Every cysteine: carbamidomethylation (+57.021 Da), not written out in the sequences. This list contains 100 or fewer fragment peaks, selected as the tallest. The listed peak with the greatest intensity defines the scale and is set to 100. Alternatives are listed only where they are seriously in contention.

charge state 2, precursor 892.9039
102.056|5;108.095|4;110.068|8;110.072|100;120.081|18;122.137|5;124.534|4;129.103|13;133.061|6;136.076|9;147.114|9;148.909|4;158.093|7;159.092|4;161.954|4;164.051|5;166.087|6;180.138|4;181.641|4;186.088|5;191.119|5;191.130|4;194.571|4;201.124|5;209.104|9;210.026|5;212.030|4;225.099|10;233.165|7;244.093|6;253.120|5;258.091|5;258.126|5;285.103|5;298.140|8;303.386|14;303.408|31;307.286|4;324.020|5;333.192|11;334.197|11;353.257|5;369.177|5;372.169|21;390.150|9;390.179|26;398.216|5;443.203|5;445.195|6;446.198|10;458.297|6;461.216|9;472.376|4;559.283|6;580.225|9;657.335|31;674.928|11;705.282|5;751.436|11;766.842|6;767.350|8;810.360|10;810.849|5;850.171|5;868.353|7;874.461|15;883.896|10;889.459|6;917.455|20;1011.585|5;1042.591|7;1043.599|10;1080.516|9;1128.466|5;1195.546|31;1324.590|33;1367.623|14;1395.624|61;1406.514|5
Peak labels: 166.087 is y1, 253.120 is y2, 390.179 is y3, 461.216 is y4, 705.282 is y6, 868.353 is y7, 1128.466 is y9, 657.335 is b6, 917.455 is b8, 1080.516 is b9, 1195.546 is b10, 1324.590 is b11, 1395.624 is b12, 766.842 is b13(2+), 810.360 is b14(2+), 372.169 is y3-18, 443.203 is y4-18, 889.459 is a8, 1367.623 is a12, 883.896 is p-18(2+), 209.104 is internal AH, 225.099 is internal HS, 102.056 is E immonium, 110.072 is H immonium, 120.081 is F immonium, 136.076 is Y immonium, 767.350 is b13(2+) isotope
Potential peptides:
#1 VRDATNPYYDEAHSF (99%)
Theoretical neutral mass: 1783.7802 Da; Intensity explained: 57%; From protein: Glutathione S transferase T1 (GstT1, Q7K0B6); Specificity: one end was not made by the enzyme; Stretches of unproven order: V1-N6, P7-Y8

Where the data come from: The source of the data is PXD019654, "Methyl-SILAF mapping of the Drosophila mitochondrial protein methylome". The specimen is from Drosophila melanogaster. The protein sample was treated with trypsin for digestion. The data were collected using HCD fragmentation.